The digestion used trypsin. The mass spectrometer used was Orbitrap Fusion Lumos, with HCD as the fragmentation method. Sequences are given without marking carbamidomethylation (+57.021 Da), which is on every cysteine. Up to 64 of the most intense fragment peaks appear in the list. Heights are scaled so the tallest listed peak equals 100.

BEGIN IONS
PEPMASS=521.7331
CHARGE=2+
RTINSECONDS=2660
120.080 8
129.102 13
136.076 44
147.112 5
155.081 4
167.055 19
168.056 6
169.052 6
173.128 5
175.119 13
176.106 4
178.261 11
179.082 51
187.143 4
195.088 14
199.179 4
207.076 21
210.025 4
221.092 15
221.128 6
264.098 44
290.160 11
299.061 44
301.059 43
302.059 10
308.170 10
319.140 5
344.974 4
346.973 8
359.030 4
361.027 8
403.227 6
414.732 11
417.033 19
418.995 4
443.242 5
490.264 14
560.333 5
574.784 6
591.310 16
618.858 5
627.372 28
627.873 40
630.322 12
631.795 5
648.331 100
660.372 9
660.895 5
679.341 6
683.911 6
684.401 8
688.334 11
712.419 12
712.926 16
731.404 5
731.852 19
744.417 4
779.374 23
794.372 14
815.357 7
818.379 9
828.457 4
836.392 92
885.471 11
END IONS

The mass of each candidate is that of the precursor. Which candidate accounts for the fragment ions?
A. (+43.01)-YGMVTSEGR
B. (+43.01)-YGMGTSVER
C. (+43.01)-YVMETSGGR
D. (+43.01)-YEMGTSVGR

Candidate B. b and y ions with a match: 6 for A, 9 for B, 3 for C and 3 for D.

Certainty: probable
Interpreted peaks: 136.08 imm. Y, 175.12 y1, 179.08 a1, 207.08 b1, 264.10 b2, 403.23 y3, 490.26 y4, 591.31 y5, 630.32 y6-H2O, 648.33 y6, 779.37 y7, 818.38 y8-H2O, 836.39 y8